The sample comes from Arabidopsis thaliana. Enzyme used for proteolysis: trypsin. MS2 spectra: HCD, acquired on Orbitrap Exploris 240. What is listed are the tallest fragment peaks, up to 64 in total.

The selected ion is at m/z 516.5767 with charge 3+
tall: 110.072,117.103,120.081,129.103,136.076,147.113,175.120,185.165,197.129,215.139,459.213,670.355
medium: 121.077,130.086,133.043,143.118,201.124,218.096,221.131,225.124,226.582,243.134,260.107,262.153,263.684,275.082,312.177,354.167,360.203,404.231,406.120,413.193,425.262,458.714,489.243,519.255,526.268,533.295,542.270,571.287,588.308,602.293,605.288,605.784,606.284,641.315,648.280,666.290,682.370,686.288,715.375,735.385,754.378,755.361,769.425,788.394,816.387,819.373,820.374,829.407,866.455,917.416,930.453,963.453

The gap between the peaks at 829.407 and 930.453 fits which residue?
The observed gap, 101.046, agrees with the residue mass of threonine (T), 101.048.

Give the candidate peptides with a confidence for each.
VC(+57.02)NMLTM(+15.99)QELHR (prob. 0.99)

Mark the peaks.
{"110.072": "imm. H", "133.043": "imm. C(cam)", "175.120": "y1", "260.107": "b2", "312.177": "y2", "425.262": "y3", "682.370": "y5", "829.407": "y6", "866.455": "y7-CH4SO", "930.453": "y7"}

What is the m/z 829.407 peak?
The peak at m/z 829.407 comes from y6, that is, the last 6 residues (MQELHR), charge 1+.

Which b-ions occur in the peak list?
b2.

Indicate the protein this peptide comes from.
Protochlorophyllide reductase C, chloroplastic (PORC, O48741), residues 281 to 292; the same sequence is also encoded elsewhere (other genes: 1).

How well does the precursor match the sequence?
m/z (calc) = 516.5758; error = +1.8 ppm.